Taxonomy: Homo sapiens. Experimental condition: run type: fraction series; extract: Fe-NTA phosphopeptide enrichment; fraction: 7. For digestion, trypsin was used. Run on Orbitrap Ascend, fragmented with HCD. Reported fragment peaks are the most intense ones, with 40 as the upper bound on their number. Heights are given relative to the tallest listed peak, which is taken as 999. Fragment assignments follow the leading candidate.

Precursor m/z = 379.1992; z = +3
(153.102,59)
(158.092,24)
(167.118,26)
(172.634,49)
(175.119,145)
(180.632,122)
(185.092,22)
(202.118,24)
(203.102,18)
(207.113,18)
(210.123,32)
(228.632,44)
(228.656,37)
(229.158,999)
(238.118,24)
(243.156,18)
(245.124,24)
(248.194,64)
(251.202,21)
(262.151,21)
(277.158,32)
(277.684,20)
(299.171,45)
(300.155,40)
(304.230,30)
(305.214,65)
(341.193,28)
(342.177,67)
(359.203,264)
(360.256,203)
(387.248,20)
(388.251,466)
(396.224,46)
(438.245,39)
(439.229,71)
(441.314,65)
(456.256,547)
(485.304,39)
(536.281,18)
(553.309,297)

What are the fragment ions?
158.092 y1-NH3+, 175.119 y1+, 228.632 y4++, 245.124 y2-NH3+, 262.151 y2+, 277.158 y5++, 305.214 whole tag, 341.193 y3-H2O+, 342.177 y3-NH3+, 359.203 y3+, 438.245 y4-H2O+, 439.229 y4-NH3+, 456.256 y4+, 485.304 b2-H3PO4+, 536.281 y5-NH3+, 553.309 y5+

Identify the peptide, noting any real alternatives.
(tmtpro)-T(ph)PPPPSR
Chance of being right: 99%

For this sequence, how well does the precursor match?
The deviation from the calculated m/z of 379.1992 is -0.1 ppm.

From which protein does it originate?
Kinase suppressor of Ras 1 (KSR1, Q8IVT5), residues 288 to 294.